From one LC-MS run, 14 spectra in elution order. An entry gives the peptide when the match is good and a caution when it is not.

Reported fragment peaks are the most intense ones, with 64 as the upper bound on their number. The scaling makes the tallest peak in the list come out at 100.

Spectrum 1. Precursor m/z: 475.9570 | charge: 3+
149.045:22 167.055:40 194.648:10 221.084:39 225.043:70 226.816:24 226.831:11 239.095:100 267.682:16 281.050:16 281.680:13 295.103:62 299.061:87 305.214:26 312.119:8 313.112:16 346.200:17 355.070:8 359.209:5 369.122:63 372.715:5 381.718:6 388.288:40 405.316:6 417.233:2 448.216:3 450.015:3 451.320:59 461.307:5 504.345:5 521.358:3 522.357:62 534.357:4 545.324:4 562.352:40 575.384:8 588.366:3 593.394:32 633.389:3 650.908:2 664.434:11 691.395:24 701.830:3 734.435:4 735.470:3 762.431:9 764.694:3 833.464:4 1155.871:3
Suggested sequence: K(tmtpro)EEAAAAK(tmtpro) - 0.85; (tmtpro)-KEEAAAAK(tmtpro) - 0.05
Assignments under the best match: {"y1": 451.320, "y2": 522.357, "y3": 593.394, "y4": 664.434, "y5": 735.470, "b2": 562.352, "b2(2+)": 281.680, "b3": 691.395, "b3(2+)": 346.200, "b4": 762.431, "b4(2+)": 381.718, "b5": 833.464, "b5(2+)": 417.233, "y2-H2O": 504.345, "y3-H2O": 575.384, "b2-NH3": 545.324, "b4-H2O(2+)": 372.715, "a1": 405.316, "a2": 534.357, "a4": 734.435, "intact tag": 305.214}

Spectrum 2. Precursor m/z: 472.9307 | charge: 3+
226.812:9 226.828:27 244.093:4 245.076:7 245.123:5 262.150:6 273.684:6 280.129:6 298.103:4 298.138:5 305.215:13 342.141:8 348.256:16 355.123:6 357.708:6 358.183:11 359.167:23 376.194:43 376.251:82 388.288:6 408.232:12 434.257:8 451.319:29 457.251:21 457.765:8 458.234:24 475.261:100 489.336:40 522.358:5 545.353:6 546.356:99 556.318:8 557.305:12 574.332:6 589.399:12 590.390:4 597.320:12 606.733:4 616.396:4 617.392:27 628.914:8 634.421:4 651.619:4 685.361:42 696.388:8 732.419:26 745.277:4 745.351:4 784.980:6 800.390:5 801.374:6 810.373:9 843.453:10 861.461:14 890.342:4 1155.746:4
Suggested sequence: (tmtpro)-ALGADE(-h2o)VVNSR - 0.85
Assignments: {"y2": 262.150, "y3": 376.194, "y4": 475.261, "y5": 574.332, "y6": 685.361, "y7": 800.390, "b1": 376.251, "b2": 489.336, "b3": 546.356, "b4": 617.392, "b5": 732.419, "b6": 843.453, "y2-NH3": 245.123, "y3-H2O": 358.183, "y3-NH3": 359.167, "y4-H2O": 457.251, "y4-NH3": 458.234, "y5-H2O": 556.318, "y5-NH3": 557.305, "a1": 348.256, "a4": 589.399, "internal-GAD": 244.093, "internal-ADE(-h2o)": 298.103, "internal-GADE(-h2o)": 355.123, "intact tag": 305.215}

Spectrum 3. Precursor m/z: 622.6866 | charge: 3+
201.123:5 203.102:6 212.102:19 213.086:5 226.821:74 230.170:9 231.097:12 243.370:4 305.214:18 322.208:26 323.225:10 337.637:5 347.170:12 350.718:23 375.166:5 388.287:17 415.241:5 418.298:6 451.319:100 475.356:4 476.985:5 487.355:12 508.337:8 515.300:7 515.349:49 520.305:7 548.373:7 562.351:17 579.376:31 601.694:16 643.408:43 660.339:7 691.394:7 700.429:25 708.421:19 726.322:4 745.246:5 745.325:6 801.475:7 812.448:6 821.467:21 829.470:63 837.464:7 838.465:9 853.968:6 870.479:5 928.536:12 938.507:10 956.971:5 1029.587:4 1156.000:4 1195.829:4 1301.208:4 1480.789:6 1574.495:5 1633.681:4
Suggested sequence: (tmtpro)-PIQGEVTEEQK(tmtpro) - 0.99
Assignments: {"y1": 451.319, "y2": 579.376, "y3": 708.421, "y4": 837.464, "y5": 938.507, "b2": 515.349, "b3": 643.408, "b4": 700.429, "b5": 829.470, "b6": 928.536, "b7": 1029.587, "y2-NH3": 562.351, "y3-NH3": 691.394, "b5-NH3": 812.448, "a2": 487.355, "a5": 801.475, "internal-VT": 201.123, "internal-TE-CO": 203.102, "internal-TE-H2O": 213.086, "internal-TE": 231.097, "intact tag": 305.214}

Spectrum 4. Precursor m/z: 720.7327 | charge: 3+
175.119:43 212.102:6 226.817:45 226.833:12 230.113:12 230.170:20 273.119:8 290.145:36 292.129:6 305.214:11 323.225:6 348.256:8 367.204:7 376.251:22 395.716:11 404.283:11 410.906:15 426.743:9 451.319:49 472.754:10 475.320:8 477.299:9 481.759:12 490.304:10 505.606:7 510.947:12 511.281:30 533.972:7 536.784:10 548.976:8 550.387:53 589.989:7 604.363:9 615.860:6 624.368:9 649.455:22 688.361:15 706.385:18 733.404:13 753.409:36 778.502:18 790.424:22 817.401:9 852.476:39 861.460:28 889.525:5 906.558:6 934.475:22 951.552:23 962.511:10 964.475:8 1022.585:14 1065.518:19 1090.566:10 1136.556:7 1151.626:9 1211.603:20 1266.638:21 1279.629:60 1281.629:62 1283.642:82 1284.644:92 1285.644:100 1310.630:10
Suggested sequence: (tmtpro)-VAEEGATQYQEVVK(tmtpro) selected as M+1 - 0.99
Assignments: {"y1": 451.319, "y2": 550.387, "y3": 649.455, "y4": 778.502, "y5": 906.558, "b1": 404.283, "b2": 475.320, "b3": 604.363, "b4": 733.404, "b5": 790.424, "b6": 861.460, "b7": 962.511, "b8": 1090.566, "y5-NH3": 889.525, "intact tag": 305.214}

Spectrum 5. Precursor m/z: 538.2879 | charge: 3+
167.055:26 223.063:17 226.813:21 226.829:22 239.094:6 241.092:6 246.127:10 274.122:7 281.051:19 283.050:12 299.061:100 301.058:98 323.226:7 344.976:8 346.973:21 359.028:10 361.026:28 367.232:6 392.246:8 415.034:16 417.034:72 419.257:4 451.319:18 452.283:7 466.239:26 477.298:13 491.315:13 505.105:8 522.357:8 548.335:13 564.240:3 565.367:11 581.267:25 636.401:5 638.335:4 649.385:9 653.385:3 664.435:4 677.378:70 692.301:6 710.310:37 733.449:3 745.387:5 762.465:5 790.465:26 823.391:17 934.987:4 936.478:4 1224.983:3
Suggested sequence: (tmtpro)-SVGELLEN(deam)QYR - 0.98
Assignments: {"y3": 466.239, "y4": 581.267, "y5": 710.310, "y6": 823.391, "y7": 936.478, "b1": 392.246, "b2": 491.315, "b3": 548.335, "b4": 677.378, "b5": 790.465, "y4-NH3": 564.240, "y5-H2O": 692.301, "a4": 649.385, "a5": 762.465}

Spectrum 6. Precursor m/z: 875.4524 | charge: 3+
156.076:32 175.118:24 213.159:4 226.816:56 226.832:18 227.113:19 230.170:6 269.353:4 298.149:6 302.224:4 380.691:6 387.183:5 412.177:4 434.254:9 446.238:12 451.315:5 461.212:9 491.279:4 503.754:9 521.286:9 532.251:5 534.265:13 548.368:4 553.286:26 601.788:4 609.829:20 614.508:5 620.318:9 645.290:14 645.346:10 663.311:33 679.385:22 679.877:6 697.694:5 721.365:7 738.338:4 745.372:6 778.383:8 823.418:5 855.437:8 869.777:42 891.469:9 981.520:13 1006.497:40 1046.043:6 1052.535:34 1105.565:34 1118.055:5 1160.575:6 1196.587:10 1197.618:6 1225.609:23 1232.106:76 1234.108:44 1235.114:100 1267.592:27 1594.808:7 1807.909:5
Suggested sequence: (tmtpro)-SEPIK(tmtpro)GDVLNYDEVMER with a sodium ion in place of a proton (+21.982 Da); the site is not settled - 0.40
Assignments: {"y1": 175.118, "y4": 534.265, "y5": 663.311, "y10": 1267.592, "y15(2+)": 1052.535, "b2": 521.286, "b7(2+)": 679.385, "b12(2+)": 981.520, "b13(2+)": 1046.043, "b16(2+)": 1225.609, "precursor-NH3(3+)": 869.777}

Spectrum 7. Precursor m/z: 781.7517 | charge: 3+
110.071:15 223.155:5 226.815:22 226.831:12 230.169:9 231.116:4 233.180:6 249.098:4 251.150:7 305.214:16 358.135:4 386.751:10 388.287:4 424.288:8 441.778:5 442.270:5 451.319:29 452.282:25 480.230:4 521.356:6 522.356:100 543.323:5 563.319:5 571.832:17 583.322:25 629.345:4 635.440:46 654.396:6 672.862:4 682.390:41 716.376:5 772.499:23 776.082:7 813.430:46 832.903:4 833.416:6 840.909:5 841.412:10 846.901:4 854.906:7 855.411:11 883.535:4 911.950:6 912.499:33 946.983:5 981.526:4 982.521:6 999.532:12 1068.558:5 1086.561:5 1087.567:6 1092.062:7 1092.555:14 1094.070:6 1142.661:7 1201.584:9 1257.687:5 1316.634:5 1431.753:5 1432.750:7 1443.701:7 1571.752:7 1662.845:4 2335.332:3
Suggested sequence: (tmtpro)-FMVMVSSN(deam)GGQQHIAK(tmtpro) - 0.99
Assignments: {"y1": 451.319, "y2": 522.356, "y3": 635.440, "y4": 772.499, "y4(2+)": 386.751, "y7(2+)": 543.323, "y8": 1142.661, "y8(2+)": 571.832, "y9": 1257.687, "y9(2+)": 629.345, "y10(2+)": 672.862, "y11": 1431.753, "y11(2+)": 716.376, "b1": 452.282, "b2": 583.322, "b3": 682.390, "b4": 813.430, "b5": 912.499, "b6": 999.532, "b7": 1086.561, "b8": 1201.584, "b11": 1443.701, "b12": 1571.752, "b13(2+)": 854.906, "y5-NH3": 883.535, "y5-NH3(2+)": 442.270, "y8-NH3(2+)": 563.319, "b6-H2O": 981.526, "b7-H2O": 1068.558, "a1": 424.288, "a3": 654.396, "precursor-NH3(3+)": 776.082, "internal-HI-CO": 223.155, "internal-MV": 231.116, "internal-HI": 251.150, "internal-N(deam)GGQ": 358.135, "immonium H": 110.071, "intact tag": 305.214, "b13(2+) M+1": 855.411, "b7 M+1": 1087.567, "y11 M+1": 1432.750}

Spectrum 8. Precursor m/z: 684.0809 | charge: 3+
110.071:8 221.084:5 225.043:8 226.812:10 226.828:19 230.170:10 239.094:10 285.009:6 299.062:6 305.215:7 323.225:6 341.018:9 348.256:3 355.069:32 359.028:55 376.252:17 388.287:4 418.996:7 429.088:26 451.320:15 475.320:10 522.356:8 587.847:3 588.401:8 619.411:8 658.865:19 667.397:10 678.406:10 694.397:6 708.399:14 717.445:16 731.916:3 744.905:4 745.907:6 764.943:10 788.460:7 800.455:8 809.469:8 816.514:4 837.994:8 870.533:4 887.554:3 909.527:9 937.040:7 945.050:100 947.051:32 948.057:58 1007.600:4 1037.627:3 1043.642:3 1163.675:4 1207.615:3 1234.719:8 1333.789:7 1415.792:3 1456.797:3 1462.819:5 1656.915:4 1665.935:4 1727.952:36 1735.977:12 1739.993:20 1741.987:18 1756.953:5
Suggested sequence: none found

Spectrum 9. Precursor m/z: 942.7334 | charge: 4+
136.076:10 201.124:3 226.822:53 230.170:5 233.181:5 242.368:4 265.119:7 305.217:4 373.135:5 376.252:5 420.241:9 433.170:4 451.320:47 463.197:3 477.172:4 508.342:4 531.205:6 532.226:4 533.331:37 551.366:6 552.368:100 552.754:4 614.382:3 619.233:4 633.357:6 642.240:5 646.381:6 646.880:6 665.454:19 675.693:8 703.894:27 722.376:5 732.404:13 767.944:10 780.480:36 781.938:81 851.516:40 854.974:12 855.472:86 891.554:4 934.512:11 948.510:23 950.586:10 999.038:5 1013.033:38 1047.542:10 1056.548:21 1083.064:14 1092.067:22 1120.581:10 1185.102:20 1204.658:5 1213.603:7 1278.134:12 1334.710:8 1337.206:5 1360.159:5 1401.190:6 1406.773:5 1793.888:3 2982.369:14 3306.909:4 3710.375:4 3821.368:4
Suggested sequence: (tmtpro)-AAGEK(tmtpro)PENGVFWESAGEGEYTVADITK(tmtpro) - 0.90
Assignments: {"y1": 451.320, "y2": 552.368, "y3": 665.454, "y4": 780.480, "y5": 851.516, "y6": 950.586, "b1": 376.252, "b4": 633.357, "b5(2+)": 533.331, "b7(2+)": 646.381, "b11(2+)": 854.974, "b14-NH3(2+)": 1047.542, "b15-NH3(2+)": 1083.064, "b21-NH3(2+)": 1401.190, "internal-GEGE": 373.135, "internal-FWE": 463.197, "immonium Y": 136.076, "intact tag": 305.217, "b7(2+) M+1": 646.880}

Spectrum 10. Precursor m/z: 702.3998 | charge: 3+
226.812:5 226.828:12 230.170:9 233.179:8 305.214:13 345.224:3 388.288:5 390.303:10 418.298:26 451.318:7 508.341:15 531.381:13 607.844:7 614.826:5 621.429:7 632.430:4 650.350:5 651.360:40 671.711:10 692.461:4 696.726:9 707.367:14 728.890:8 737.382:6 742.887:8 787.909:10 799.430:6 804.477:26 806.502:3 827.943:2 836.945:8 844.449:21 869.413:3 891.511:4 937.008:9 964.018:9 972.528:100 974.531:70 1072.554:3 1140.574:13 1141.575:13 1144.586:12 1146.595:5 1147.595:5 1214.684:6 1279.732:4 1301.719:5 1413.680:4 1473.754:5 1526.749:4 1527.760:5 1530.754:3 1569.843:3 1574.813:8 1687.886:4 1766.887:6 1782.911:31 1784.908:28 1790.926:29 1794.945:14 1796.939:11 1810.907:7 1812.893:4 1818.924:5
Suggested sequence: not identified

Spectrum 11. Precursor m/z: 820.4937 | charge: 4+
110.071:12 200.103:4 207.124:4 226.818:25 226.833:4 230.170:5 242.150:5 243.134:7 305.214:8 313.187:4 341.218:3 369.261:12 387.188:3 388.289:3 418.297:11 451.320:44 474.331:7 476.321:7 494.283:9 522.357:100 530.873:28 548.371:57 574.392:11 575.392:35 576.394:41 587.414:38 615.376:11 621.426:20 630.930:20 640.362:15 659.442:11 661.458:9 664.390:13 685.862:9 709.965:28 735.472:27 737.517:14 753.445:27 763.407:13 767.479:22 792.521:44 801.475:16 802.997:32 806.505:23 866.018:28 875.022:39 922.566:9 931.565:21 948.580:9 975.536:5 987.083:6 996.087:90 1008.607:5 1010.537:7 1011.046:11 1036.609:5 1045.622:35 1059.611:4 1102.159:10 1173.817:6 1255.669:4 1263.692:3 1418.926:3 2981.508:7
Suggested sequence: (tmtpro)-K(tmtpro)PLIISGTN(deam)AGSLEVIQAAANVAK(tmtpro) - 0.99
Assignments: {"y1": 451.320, "y2": 522.357, "y3": 621.426, "y4": 735.472, "y5": 806.505, "y7": 948.580, "b1": 737.517, "b1(2+)": 369.261, "b3(2+)": 474.331, "b4(2+)": 530.873, "b5": 1173.817, "b5(2+)": 587.414, "b6(2+)": 630.930, "b7(2+)": 659.442, "b8": 1418.926, "b8(2+)": 709.965, "b9(2+)": 767.479, "b10(2+)": 802.997, "b12(2+)": 875.022, "b13(2+)": 931.565, "b14(2+)": 996.087, "b15(2+)": 1045.622, "b16(2+)": 1102.159, "y8-NH3": 1059.611, "b12-H2O(2+)": 866.018, "b13-H2O(2+)": 922.566, "b14-H2O(2+)": 987.083, "b15-H2O(2+)": 1036.609, "internal-QA": 200.103, "internal-IQ": 242.150, "internal-LE": 243.134, "internal-IQA": 313.187, "internal-VIQ": 341.218, "internal-GSLE": 387.188, "intact tag": 305.214}

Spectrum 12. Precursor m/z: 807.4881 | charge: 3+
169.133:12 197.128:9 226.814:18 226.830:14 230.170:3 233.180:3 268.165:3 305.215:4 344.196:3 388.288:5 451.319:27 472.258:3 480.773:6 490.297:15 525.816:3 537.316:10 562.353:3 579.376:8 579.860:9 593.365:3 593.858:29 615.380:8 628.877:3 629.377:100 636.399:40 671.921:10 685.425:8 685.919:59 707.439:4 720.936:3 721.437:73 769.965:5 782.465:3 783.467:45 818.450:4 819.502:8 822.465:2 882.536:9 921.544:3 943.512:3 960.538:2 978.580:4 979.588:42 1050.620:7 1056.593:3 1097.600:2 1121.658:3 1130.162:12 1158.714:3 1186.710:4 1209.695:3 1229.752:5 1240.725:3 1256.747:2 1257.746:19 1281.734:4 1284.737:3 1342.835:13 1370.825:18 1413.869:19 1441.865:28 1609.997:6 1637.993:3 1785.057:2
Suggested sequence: (tmtpro)-QLREELLAIAPVFGQK(tmtpro) - 0.98
Assignments: {"y1": 451.319, "y2": 579.376, "y3": 636.399, "y4": 783.467, "y5": 882.536, "y6": 979.588, "y6(2+)": 490.297, "y7": 1050.620, "y7(2+)": 525.816, "b5": 960.538, "b5(2+)": 480.773, "b6(2+)": 537.316, "b7": 1186.710, "b7(2+)": 593.858, "b8": 1257.746, "b8(2+)": 629.377, "b9": 1370.825, "b9(2+)": 685.919, "b10": 1441.865, "b10(2+)": 721.437, "b11(2+)": 769.965, "b12": 1637.993, "b12(2+)": 819.502, "b13": 1785.057, "b14(2+)": 921.544, "y2-NH3": 562.353, "b3-NH3": 685.425, "b5-NH3": 943.512, "b5-NH3(2+)": 472.258, "b6-NH3": 1056.593, "b8-NH3": 1240.725, "a7": 1158.714, "a8": 1229.752, "a9": 1342.835, "a10": 1413.869, "a12": 1609.997, "internal-PV-CO": 169.133, "internal-PV": 197.128, "internal-APV": 268.165, "internal-PVF": 344.196, "intact tag": 305.215}

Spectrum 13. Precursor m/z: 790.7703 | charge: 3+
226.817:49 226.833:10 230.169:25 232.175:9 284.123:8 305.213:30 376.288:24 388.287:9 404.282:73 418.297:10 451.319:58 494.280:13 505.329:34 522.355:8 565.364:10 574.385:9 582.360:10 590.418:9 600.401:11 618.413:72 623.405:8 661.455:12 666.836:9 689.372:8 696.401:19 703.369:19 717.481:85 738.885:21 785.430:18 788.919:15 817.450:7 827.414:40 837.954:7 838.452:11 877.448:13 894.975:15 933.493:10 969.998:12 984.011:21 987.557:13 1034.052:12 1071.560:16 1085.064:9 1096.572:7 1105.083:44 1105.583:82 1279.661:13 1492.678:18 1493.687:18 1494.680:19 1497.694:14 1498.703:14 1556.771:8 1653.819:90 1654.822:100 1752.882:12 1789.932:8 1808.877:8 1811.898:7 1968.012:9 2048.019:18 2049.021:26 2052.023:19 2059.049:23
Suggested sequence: no peptide assigned

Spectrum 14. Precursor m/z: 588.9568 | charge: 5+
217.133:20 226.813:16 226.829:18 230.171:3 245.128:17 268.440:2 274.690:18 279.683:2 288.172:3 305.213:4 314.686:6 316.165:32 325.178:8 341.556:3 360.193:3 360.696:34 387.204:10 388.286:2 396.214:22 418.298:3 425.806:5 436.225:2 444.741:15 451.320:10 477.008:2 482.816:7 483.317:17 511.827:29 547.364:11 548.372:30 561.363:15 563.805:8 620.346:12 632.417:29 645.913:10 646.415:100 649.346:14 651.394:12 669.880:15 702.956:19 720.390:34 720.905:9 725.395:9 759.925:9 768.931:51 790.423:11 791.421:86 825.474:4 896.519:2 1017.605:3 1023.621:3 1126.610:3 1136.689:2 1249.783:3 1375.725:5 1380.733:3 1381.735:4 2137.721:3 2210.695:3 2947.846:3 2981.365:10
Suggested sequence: (tmtpro)-LK(tmtpro)DGVGLLPTVLDVVENPK(tmtpro) plus a sodium ion in place of a proton (+21.982 Da), site not determined - 0.90
Assignments: {"y1": 451.320, "y2": 548.372, "y2(2+)": 274.690, "y7": 1126.610, "y7(2+)": 563.805, "y8(2+)": 620.346, "y9(2+)": 669.880, "y11(2+)": 768.931, "y12(2+)": 825.474, "b1": 418.298, "b2(2+)": 425.806, "b3(2+)": 483.317, "b4(2+)": 511.827, "b5(2+)": 561.363, "b7(2+)": 646.415, "b8(2+)": 702.956, "y11-H2O(2+)": 759.925, "b14-NH3(2+)": 1017.605, "intact tag": 305.213}

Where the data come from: Proteins were digested with trypsin. What were the spectra measured on? Orbitrap Fusion Lumos.